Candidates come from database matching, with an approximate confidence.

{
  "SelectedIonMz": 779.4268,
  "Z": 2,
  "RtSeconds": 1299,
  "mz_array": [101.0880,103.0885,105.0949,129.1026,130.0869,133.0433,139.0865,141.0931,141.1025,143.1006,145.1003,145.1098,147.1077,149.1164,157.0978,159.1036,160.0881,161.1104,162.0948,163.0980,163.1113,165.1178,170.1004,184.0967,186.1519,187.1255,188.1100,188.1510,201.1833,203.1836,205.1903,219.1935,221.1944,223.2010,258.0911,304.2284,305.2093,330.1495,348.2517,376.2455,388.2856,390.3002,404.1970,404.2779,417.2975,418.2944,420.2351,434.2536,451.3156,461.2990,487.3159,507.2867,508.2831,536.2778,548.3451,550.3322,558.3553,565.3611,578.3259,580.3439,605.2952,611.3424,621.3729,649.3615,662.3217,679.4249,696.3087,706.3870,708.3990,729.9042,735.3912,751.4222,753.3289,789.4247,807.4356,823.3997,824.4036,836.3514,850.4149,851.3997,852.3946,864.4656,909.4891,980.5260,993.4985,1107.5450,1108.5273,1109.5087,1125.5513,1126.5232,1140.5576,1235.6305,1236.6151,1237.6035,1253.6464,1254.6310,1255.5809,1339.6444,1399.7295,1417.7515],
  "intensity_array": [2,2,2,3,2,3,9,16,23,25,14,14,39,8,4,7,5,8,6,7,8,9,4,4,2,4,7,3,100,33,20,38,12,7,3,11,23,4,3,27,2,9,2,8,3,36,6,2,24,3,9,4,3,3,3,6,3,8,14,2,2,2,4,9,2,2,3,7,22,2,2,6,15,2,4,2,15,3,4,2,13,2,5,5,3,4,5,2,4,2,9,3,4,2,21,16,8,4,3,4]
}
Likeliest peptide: [iTRAQ8plex]-LC[Carbamidomethyl]AGTGENK[iTRAQ8plex]
Confidence: 99%
Alternatives: none
Modifications: an iTRAQ 8-plex tag on the N-terminus, carbamidomethylation on C2 and an iTRAQ 8-plex tag on K9 | Calculated monoisotopic mass: 1556.8442 Da | Precursor error: -3.3 ppm | Explained intensity: 20% | Backbone bonds with an ion: 8 of 8 | From protein: Lactotransferrin (LTF, P02788) | Residues: 191-199 | Organism: Homo sapiens | Neutral mass: 1556.839 Da | Order taken from the database: none
Assignments: 133.0433 (immonium C(cam)); 305.2093 (cleaved tag); 390.3002 (a1+); 418.2944 (b1+); 451.3156 (y1+); 550.3322 (a2+); 565.3611 (y2+); 578.3259 (b2+); 621.3729 (a3+); 649.3615 (b3+); 706.3870 (b4+); 751.4222 (y4+); 789.4247 (b5-H2O+); 807.4356 (b5+); 864.4656 (b6+); 909.4891 (y6+); 980.5260 (y7+); 993.4985 (b7+); 1107.5450 (b8+); 1140.5576 (y8+)
Probably mixed in: [iTRAQ8plex]-AC[Carbamidomethyl]C[Carbamidomethyl]GVPC[Carbamidomethyl]K[iTRAQ8plex]/2 at m/z 780.40, with 536.2778 (b2+); 611.3424 (y2+); 696.3087 (b3+); 708.3990 (y3+); 753.3289 (b4+); 852.3946 (b5+)

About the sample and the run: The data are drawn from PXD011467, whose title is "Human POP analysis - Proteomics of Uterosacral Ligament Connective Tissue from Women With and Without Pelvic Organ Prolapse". Sample origin: Homo sapiens. Sample conditions: material: uterosacral ligament connective tissue. Digest: trypsin. Run on Q Exactive.